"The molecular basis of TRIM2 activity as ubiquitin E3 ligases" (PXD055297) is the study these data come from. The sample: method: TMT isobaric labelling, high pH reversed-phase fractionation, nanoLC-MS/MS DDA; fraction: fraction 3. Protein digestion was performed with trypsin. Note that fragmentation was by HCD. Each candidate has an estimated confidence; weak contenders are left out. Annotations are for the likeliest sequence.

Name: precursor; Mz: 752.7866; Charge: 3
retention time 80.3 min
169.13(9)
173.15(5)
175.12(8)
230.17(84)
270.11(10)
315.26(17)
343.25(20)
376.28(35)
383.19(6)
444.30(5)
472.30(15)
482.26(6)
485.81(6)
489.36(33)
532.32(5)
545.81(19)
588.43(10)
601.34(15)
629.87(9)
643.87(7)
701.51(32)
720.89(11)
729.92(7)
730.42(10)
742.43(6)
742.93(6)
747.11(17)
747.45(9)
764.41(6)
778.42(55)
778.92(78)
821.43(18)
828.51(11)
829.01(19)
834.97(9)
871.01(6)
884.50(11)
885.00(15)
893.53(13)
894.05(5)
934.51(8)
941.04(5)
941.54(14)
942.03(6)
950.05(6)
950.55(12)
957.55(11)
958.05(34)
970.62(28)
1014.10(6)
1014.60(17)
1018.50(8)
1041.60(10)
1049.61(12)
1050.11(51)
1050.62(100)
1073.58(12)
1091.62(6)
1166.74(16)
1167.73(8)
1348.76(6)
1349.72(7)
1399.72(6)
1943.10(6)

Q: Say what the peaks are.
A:
  376.28 y1
  489.36 y2
  588.43 y3
  701.51 y4
  970.62 y7
  485.81 y7++
  1166.74 y9
  828.51 y13++
  957.55 y15++
  343.25 b1
  472.30 b2
  601.34 b3
  764.41 b4
  821.43 b5
  934.51 b6
  545.81 b7++
  643.87 b9++
  778.42 b12++
  834.97 b13++
  884.50 b14++
  941.04 b15++
  1073.58 b7-NH3
  315.26 a1
  444.30 a2
  747.11 precursor-NH3+++
  270.11 internal PGD
  383.19 internal PGDL
  482.26 internal PGDLV
  230.17 whole tag
  778.92 b12++ 13C
  829.01 y13++ 13C
  885.00 b14++ 13C

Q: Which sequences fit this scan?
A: [TMT6plex]-IEEYGLRPVPGDLVLK[TMT6plex] (99%)